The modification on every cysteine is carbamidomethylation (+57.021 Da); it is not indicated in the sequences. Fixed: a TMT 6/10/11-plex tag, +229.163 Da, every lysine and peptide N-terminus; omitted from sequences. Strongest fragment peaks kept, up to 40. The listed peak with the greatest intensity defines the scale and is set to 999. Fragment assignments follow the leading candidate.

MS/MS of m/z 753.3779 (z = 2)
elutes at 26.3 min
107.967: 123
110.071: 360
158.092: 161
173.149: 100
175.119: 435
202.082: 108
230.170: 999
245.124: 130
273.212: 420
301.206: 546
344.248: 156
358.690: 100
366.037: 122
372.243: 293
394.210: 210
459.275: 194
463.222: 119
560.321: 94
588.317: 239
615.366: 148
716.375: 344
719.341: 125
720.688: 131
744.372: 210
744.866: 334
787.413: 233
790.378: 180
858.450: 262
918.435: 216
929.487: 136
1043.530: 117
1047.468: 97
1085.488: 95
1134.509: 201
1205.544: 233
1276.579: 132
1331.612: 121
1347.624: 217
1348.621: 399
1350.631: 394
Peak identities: 175.119 y1, 463.222 y4, 719.341 y7, 790.378 y8, 918.435 y9, 1134.509 y11, 1205.544 y12, 301.206 b1, 372.243 b2, 459.275 b3, 588.317 b4, 716.375 b5, 787.413 b6, 858.450 b7, 929.487 b8, 1043.530 b9, 158.092 y1-NH3, 245.124 y2-NH3, 273.212 a1, 344.248 a2, 560.321 a4, 744.372 prec-H2O++, 744.866 prec-NH3++, 202.082 NS internal, 230.170 cleaved tag
Likeliest peptide: AASEQAAANSNSR
Probability correct: 99%
Formula: C56[13C]4H101N20[15N]O24 | Calculated mass: 1504.7433 Da | Explained intensity: 70% | Bonds covered: 10 of 12 | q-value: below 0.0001 | From protein: Lipase maturation factor 2 (Lmf2, Q8C3X8) | Position in protein: 681-693 | Residues the ladder does not order: S10-S12

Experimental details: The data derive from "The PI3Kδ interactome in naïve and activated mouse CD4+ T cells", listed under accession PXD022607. Sample origin: Mus musculus. Sample details: material: CD4+ T cell blasts; extract: streptavidin affinity purification; mixed: p110δ-AviTag vs control pull-down, unstimulated vs TCR-stimulated. Digest: trypsin. Spectra from Q Exactive Plus, fragmentation method HCD.